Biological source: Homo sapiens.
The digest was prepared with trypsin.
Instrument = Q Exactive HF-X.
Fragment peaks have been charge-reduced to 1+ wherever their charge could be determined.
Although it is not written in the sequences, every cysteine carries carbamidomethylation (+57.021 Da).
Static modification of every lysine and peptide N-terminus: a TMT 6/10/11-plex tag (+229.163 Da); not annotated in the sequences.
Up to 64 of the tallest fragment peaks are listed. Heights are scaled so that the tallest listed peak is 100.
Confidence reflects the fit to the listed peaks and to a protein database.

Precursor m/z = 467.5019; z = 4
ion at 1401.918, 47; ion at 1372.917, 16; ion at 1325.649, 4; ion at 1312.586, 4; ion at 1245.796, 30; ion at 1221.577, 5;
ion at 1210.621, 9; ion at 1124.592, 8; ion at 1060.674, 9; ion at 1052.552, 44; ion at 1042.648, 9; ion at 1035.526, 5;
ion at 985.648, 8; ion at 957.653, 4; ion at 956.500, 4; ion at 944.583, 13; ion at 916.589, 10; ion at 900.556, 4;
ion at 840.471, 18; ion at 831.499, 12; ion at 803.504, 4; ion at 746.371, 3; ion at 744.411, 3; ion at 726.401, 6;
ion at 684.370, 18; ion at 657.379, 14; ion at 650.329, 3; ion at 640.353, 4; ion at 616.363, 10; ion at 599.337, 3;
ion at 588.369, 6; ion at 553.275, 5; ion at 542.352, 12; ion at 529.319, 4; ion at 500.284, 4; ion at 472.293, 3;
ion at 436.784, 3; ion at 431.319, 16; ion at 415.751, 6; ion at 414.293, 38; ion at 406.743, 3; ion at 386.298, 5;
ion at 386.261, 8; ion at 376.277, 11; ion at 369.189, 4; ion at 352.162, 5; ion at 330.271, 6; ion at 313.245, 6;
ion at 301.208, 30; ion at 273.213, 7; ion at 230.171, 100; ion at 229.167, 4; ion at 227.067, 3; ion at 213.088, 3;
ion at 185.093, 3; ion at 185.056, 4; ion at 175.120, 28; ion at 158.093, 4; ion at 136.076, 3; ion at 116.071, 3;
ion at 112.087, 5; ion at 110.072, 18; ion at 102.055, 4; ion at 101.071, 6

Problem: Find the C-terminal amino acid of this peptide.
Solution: It is arginine (R).

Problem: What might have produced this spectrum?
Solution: ALQDSAPDRPSPVER
Est. probability: 0.99

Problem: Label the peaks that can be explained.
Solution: 101.071: imm. Q, 102.055: imm. E, 112.087: imm. R-17, 158.093: y1-17, 175.120: y1, 230.171: intact tag, 273.213: a1, 301.208: b1, 369.189: internal PDR, 386.298: a2, 414.293: b2, 500.284: y4, 542.352: b3, 553.275: internal PDRPS, 640.353: b4-17, 650.329: internal PDRPSP, 657.379: b4, 684.370: y6, 726.401: b5-18, 744.411: b5, 840.471: y7, 1035.526: y9-17, 1052.552: y9, 1210.621: y11, 1325.649: y12

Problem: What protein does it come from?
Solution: Histone-lysine N-methyltransferase EHMT1 (EHMT1, Q9H9B1), residues 994 to 1008.